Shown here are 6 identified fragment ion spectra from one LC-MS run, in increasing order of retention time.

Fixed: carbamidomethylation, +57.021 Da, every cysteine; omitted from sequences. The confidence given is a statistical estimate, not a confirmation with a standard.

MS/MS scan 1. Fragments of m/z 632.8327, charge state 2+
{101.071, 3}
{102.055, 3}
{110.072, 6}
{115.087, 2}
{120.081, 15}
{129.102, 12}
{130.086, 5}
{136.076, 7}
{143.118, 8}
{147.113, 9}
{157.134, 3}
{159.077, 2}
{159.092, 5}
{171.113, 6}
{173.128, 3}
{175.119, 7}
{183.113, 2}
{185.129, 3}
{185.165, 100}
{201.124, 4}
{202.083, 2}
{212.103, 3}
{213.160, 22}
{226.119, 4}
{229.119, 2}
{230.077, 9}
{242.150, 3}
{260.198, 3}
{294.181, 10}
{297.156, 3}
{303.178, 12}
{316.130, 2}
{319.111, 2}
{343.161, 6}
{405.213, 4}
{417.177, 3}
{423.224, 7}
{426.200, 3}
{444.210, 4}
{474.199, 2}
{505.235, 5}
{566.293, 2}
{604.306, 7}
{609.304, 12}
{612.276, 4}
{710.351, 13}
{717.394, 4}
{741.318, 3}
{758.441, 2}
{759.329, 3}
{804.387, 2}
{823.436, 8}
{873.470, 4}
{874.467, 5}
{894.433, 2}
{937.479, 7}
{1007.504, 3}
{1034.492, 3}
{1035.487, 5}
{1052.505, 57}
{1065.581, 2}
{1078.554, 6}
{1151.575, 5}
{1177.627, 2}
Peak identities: 102.055 (E immonium) | 120.081 (F immonium) | 129.102 (y1-H2O) | 130.086 (y1-NH3) | 147.113 (y1) | 159.092 (W immonium) | 185.165 (a2) | 202.083 (internal N[Deamidated]N-CO) | 213.160 (b2) | 230.077 (internal N[Deamidated]N) | 294.181 (y2) | 316.130 (internal WE) | 343.161 (internal N[Deamidated]NL) | 405.213 (y3-H2O) | 417.177 (internal TWE) | 423.224 (y3) | 444.210 (internal N[Deamidated]NLT) | 609.304 (y4) | 710.351 (y5) | 823.436 (y6) | 937.479 (y7) | 1034.492 (y8-H2O) | 1035.487 (y8-NH3) | 1052.505 (y8) | 1151.575 (y9)
Peptide: LVN[Deamidated]NLTWEFK (98%)
Molecular formula: C60H89N13O17
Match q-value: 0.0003
Neutral mass: 1263.651 Da
Order taken from the database: none

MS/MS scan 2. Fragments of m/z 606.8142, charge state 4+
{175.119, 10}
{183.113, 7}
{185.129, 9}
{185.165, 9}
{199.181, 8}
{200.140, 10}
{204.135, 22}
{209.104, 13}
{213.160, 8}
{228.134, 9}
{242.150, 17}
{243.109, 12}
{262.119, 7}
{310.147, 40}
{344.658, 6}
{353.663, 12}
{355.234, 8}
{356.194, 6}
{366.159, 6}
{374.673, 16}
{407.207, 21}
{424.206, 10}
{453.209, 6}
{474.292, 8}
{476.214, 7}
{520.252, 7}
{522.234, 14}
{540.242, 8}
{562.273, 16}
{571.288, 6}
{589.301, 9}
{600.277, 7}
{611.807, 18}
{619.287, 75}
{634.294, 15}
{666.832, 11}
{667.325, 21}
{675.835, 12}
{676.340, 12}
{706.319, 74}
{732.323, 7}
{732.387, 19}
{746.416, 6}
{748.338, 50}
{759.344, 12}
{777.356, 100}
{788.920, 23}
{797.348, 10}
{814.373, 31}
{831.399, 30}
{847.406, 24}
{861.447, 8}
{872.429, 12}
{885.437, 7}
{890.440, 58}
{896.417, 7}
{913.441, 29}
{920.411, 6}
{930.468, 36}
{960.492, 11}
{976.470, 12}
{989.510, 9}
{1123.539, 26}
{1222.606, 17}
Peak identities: 204.135 (y2) | 209.104 (b2) | 355.234 (internal LLQ) | 366.159 (b7-NH3²⁺) | 374.673 (b7²⁺) | 424.206 (b8²⁺) | 520.252 (b5) | 540.242 (internal PDVNN) | 562.273 (y10²⁺) | 611.807 (y11²⁺) | 634.294 (b6) | 666.832 (y12-H2O²⁺) | 667.325 (y12-NH3²⁺) | 675.835 (y12²⁺) | 676.340 (y12²⁺ iso1) | 746.416 (y7) | 748.338 (b7) | 788.920 (y14²⁺) | 847.406 (b8) | 861.447 (y8) | 960.492 (b9) | 976.470 (y9) | 1123.539 (y10) | 1222.606 (y11)
Peptide: AHPDVNNVLLQVFDDGRLTDGK as its M+1 isotope (99%)
Molecular formula: C105H167N31O35
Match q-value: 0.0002
Neutral mass: 2423.228 Da (M+1 peak)
Order taken from the database: A1-H2, P3-V5, G16-D20, G21-K22

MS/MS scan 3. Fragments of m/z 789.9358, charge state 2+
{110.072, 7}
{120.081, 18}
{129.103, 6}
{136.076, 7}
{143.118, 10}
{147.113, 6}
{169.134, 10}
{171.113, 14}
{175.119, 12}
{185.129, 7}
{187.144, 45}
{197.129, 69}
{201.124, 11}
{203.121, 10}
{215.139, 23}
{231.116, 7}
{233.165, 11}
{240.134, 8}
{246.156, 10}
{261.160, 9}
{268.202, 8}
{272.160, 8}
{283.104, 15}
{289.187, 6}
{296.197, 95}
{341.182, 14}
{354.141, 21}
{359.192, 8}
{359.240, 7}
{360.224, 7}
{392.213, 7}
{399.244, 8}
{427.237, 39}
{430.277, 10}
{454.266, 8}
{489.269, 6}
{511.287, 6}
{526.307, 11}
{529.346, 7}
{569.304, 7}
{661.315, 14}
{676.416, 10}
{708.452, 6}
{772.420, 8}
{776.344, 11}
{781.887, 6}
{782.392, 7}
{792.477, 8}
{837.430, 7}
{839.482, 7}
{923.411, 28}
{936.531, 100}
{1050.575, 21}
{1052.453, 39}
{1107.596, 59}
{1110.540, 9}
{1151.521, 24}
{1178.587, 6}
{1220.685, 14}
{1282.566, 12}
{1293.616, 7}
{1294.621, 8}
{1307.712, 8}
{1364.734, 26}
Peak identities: 120.081 (F immonium) | 136.076 (Y immonium) | 143.118 (internal LG-CO) | 171.113 (internal LG) | 175.119 (y1) | 185.129 (internal AL) | 187.144 (a2) | 197.129 (b2-H2O) | 201.124 (internal SL) | 215.139 (b2) | 246.156 (y2) | 272.160 (b3) | 341.182 (b4-H2O) | 359.192 (b4) | 359.240 (y3) | 430.277 (y4) | 454.266 (b5-H2O) | 511.287 (b6-H2O) | 529.346 (y5) | 676.416 (y6) | 839.482 (y7) | 936.531 (y8) | 1050.575 (y9) | 1107.596 (y10) | 1220.685 (y11) | 1307.712 (y12) | 1364.734 (y13)
Peptide: TLGSLGNPYFVALAR (99%)
Molecular formula: C73H115N19O20
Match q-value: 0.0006
Neutral mass: 1577.857 Da
Order taken from the database: T1-L2

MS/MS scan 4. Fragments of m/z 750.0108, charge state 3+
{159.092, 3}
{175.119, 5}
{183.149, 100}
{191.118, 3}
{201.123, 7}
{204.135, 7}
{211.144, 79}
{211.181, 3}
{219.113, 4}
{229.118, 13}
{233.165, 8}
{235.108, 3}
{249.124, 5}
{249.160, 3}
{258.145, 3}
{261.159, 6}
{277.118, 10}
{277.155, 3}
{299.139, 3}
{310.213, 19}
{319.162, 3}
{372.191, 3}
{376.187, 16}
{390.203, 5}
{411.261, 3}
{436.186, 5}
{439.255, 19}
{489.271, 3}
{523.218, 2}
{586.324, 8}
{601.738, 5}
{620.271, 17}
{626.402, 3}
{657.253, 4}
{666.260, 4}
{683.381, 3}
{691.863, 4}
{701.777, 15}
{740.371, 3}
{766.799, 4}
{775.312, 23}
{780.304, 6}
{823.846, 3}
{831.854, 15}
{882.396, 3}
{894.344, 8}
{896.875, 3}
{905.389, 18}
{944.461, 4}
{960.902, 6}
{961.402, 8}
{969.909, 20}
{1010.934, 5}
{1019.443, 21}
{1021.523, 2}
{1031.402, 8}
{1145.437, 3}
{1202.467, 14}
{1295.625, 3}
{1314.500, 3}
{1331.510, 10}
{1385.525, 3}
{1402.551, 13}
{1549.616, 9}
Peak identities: 183.149 (a2) | 191.118 (internal FA-CO) | 201.123 (internal VE-CO) | 211.144 (b2) | 219.113 (internal FA) | 229.118 (internal VE) | 233.165 (internal FL-CO) | 249.124 (internal EF-CO) | 258.145 (y2-H2O) | 261.159 (internal FL) | 277.118 (internal EF) | 310.213 (b3) | 372.191 (internal EFL-H2O) | 376.187 (internal VEF) | 390.203 (internal EFL) | 411.261 (a4) | 436.186 (y3) | 439.255 (b4) | 489.271 (internal LVEF) | 523.218 (y4) | 586.324 (b5) | 601.738 (y10²⁺) | 620.271 (y5) | 657.253 (y11-H2O²⁺) | 666.260 (y11²⁺) | 701.777 (y12²⁺) | 766.799 (y13-NH3²⁺) | 775.312 (y13²⁺) | 780.304 (y6) | 831.854 (y14²⁺) | 894.344 (y7) | 896.875 (y15-NH3²⁺) | 905.389 (y15²⁺) | 960.902 (y16-H2O²⁺) | 961.402 (y16-NH3²⁺) | 969.909 (y16²⁺) | 1010.934 (y17-NH3²⁺) | 1019.443 (y17²⁺) | 1031.402 (y8) | 1145.437 (y9) | 1202.467 (y10) | 1331.510 (y11) | 1385.525 (y12-NH3) | 1402.551 (y12) | 1549.616 (y13)
Peptide: [Delta:H(2)C(2)]-ALVEFLFAEGNHNCPSCEK (85%)
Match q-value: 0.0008
Neutral mass: 2247.011 Da
Order taken from the database: A1-L2, C17-K19

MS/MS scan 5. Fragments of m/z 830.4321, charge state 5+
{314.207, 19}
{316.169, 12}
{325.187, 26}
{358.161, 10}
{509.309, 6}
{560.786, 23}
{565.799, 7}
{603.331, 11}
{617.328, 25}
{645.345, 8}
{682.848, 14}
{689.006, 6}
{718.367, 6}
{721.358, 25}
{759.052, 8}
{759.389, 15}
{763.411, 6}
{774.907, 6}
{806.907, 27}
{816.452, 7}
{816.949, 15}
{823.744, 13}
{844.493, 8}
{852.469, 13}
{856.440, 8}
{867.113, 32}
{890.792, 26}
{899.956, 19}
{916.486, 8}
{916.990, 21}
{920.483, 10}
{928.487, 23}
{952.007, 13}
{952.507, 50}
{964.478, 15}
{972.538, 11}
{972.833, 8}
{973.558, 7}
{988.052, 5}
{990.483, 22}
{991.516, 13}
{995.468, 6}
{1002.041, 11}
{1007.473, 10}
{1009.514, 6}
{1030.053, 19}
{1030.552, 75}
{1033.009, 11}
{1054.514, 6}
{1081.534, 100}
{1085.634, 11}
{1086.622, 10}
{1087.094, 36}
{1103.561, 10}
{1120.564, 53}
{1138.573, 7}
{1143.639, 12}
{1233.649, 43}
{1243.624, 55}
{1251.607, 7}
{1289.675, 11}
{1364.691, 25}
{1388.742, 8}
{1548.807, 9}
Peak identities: 316.169 (internal MLA) | 325.187 (internal IPN) | 358.161 (b3) | 560.786 (b10²⁺) | 565.799 (y9²⁺) | 617.328 (b11²⁺) | 682.848 (b12²⁺) | 689.006 (y18³⁺) | 721.358 (y19³⁺) | 759.052 (y20³⁺) | 759.389 (y20³⁺ iso1) | 774.907 (b14²⁺) | 806.907 (y14²⁺) | 856.440 (y15²⁺) | 867.113 (y23³⁺) | 890.792 (y24³⁺) | 899.956 (y16²⁺) | 920.483 (b8) | 928.487 (y25³⁺) | 964.478 (y17²⁺) | 991.516 (b9) | 1033.009 (y18²⁺) | 1081.534 (y19²⁺) | 1120.564 (b10) | 1233.649 (b11) | 1243.624 (y22²⁺) | 1364.691 (b12) | 1548.807 (b14)
Peptide: LDEIQAHLAELMLAIPNLPHESVPVGNDETQNVEVRR as its M+1 isotope (90%)
Molecular formula: C179H292N52O59S
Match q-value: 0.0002
Neutral mass: 4147.124 Da (M+1 peak)
Order taken from the database: L1-E3, I4-L8, P16-N17, P24-D28, E29-R37

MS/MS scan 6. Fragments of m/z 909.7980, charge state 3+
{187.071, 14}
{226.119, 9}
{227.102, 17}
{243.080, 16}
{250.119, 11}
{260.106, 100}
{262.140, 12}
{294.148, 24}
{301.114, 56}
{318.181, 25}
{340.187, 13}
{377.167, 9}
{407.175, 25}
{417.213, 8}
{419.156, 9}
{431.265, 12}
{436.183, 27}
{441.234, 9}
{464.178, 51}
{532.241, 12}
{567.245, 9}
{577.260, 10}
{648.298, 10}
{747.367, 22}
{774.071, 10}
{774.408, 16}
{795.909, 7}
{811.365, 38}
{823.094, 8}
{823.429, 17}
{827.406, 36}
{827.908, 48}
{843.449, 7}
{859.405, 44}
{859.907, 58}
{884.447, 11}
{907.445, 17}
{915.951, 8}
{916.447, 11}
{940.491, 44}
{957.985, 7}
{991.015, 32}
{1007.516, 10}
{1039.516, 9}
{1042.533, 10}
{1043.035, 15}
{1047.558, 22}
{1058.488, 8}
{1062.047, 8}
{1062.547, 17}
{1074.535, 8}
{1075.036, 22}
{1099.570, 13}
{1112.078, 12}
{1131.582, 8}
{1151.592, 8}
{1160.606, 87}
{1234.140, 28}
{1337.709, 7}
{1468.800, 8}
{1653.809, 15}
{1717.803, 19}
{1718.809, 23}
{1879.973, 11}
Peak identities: 243.080 (b2-NH3) | 260.106 (b2) | 262.140 (y2) | 340.187 (internal PEI) | 377.167 (y3) | 407.175 (b3) | 441.234 (internal PEIT) | 774.071 (y21³⁺) | 774.408 (y21³⁺ iso1) | 823.094 (y22³⁺) | 823.429 (y22³⁺ iso1) | 940.491 (y17²⁺) | 991.015 (y18²⁺) | 1047.558 (y19²⁺) | 1074.535 (b19-H2O²⁺) | 1075.036 (b19-NH3²⁺) | 1099.570 (y10) | 1112.078 (y20²⁺) | 1151.592 (y21-H2O²⁺) | 1160.606 (y21²⁺) | 1234.140 (y22²⁺) | 1879.973 (y17)
Peptide: MQFPEITPLDDALRPELQAAIDDK as its M+1 isotope (90%)
Molecular formula: C120H192N30O40S
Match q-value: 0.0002
Neutral mass: 2726.372 Da (M+1 peak)
Order taken from the database: M1-Q2, P8-R14, P15-I21, D23-K24

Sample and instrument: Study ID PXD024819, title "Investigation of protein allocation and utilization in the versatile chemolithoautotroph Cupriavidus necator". Sample: Cupriavidus necator H16. Sample details: strain: H16 (DSM 428); genome: GCA_000009285.2; material: whole cells; setting: chemostat steady state; medium: minimal medium, ammonium limitation (fructose carbon source); dilution rate: 0.25 per hour. Proteolysis was carried out with trypsin. Measured on Q Exactive HF (HCD).